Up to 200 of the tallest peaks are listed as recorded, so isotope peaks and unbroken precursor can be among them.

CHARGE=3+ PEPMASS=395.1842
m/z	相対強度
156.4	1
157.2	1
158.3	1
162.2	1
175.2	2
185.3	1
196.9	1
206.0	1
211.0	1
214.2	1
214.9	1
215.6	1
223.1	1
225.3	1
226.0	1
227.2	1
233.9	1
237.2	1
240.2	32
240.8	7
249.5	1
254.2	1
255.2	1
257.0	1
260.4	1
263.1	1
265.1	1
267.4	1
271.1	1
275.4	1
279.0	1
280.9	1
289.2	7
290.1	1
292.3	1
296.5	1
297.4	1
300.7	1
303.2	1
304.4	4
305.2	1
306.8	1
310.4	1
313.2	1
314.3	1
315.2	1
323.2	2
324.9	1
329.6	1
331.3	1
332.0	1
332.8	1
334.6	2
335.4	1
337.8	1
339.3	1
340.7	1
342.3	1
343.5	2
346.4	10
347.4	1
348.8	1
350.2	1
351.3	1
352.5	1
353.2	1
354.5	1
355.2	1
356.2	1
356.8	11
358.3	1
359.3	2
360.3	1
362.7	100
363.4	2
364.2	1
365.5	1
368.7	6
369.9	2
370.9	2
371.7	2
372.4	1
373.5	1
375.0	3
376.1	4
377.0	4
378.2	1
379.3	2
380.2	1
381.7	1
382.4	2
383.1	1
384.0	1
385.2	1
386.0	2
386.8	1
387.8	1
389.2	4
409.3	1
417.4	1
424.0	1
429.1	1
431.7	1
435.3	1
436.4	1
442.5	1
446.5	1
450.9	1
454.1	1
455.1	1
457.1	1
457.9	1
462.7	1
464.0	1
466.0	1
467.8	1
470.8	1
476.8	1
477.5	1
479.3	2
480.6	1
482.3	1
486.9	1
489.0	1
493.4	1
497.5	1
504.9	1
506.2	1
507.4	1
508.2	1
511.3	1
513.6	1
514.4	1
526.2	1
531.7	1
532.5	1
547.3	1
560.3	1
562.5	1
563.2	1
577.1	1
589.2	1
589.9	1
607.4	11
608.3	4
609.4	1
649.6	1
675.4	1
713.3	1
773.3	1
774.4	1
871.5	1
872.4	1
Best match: RRPS[Phospho]PDYGR (98%)
Elemental formula: C46H75N18O17P | Calculated monoisotopic mass: 1182.5295 Da | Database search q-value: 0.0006 | Order not shown by the fragments: R1-S4, P5-R9
Explained peaks: 362.7 prec-H3PO4^3 | 240.2 b4-H3PO4^2 | 607.4 y5 | 346.4 b6-H3PO4^2 | 389.2 prec-H2O^3 | 608.3 y5 13C | 304.4 y5^2

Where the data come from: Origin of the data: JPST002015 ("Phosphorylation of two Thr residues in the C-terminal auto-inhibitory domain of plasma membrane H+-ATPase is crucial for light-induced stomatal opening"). The sample comes from Arabidopsis thaliana. Guard cell protoplasts stopped with TCA; urea lysis, reduction/alkylation, Lys-C/trypsin digestion, phosphopeptide enrichment by HAMMOC (lactic acid-modified titania); nanoLC-MS/MS on C18, LTQ-Orbitrap, DDA top-10. Cleaved with trypsin. The mass spectrometer used for acquisition was LTQ Orbitrap. Fragment tolerance: 0.5 m/z.